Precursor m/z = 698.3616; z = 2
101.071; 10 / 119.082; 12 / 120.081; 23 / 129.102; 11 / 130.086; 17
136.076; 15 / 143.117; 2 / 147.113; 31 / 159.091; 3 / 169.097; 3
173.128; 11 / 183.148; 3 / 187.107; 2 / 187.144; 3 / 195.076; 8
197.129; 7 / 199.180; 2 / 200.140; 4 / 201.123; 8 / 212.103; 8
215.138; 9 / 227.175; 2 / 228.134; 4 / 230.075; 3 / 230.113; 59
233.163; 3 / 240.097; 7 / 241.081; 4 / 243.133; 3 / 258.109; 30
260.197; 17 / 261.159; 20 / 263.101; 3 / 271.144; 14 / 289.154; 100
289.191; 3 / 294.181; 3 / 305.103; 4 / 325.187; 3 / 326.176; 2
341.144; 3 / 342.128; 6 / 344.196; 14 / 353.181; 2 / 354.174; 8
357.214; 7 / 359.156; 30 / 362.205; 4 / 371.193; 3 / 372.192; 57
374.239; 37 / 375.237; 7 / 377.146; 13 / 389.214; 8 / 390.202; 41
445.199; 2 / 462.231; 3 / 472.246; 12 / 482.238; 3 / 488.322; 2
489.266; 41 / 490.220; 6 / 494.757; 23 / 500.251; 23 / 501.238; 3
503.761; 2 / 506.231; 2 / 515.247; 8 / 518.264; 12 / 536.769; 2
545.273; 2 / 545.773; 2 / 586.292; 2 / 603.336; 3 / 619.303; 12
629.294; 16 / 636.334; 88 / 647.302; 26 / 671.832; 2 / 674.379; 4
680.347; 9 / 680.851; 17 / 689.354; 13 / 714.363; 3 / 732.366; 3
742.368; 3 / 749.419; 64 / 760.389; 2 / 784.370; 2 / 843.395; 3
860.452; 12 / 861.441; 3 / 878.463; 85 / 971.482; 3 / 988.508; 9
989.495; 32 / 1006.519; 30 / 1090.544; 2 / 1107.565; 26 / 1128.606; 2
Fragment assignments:
- y(1) +K, 147.113
- y(2) +L, 260.197
- y(3) +N, 374.239
- y(4) +D, 489.266
- y(5) +F, 636.334
- y(6) +I, 749.419
- y(7) +E, 878.463
- y(8) +Q, 1006.519
- y(8) 2+, 503.761
- y(9) +T, 1107.565
- b(2) +(fo)-FL, 289.154
- b(3) +T, 390.202
- b(4) +Q, 518.264
- b(5) +E, 647.302
- b(6) +I, 760.389
- y(1)-H2O, 129.102
- y(1)-NH3, 130.086
- y(3)-NH3, 357.214
- y(5)-NH3, 619.303
- y(7)-H2O, 860.452
- y(7)-NH3, 861.441
- y(8)-H2O, 988.508
- y(8)-NH3, 989.495
- y(8)-H2O 2+, 494.757
- y(9)-NH3, 1090.544
- y(9)-NH3 2+, 545.773
- b(2)-H2O, 271.144
- b(3)-H2O, 372.192
- b(4)-H2O, 500.251
- b(4)-NH3, 501.238
- b(5)-H2O, 629.294
- a(2), 261.159
- a(3), 362.205
- prec-H2O 2+, 689.354
- int(LT-CO), 187.144
- int(LT-H2O), 197.129
- int(NL-CO), 200.140
- int(TQ-H2O), 212.103
- int(LT), 215.138
- int(NL), 228.134
- int(DN), 230.075
- int(TQ), 230.113
- int(QE-H2O), 240.097
- int(EI), 243.133
- int(QE), 258.109
- int(FD), 263.101
- int(TQE-H2O), 341.144
- int(QEI-H2O), 353.181
- int(TQE), 359.156
- int(QEI), 371.193
- int(FDN), 377.146
- imm. Q, 101.071
- imm. F, 120.081
Candidate sequences: {"(fo)-FLTQEIFDNLK": 0.90}
PTMs: formylation on the N-terminus
Elemental formula: C65H98N14O20
Calculated monoisotopic mass: 1394.7082 Da
Error: +0.3 ppm
Matched intensity: 82%
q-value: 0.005
Protein: arginine kinase (PSYICH_LOCUS4145, A0A9P0CNS8)
Organism: Psylliodes chrysocephalus
Order not shown by the fragments: F1-L2

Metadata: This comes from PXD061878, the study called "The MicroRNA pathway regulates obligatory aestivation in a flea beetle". The analysed material came from Psylliodes chrysocephalus. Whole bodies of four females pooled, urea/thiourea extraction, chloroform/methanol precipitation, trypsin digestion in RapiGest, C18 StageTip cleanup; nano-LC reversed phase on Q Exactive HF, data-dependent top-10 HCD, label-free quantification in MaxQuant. Sample details: material: whole body, adult females (pool of 4). Protein digestion was performed with trypsin. The data were collected using HCD fragmentation.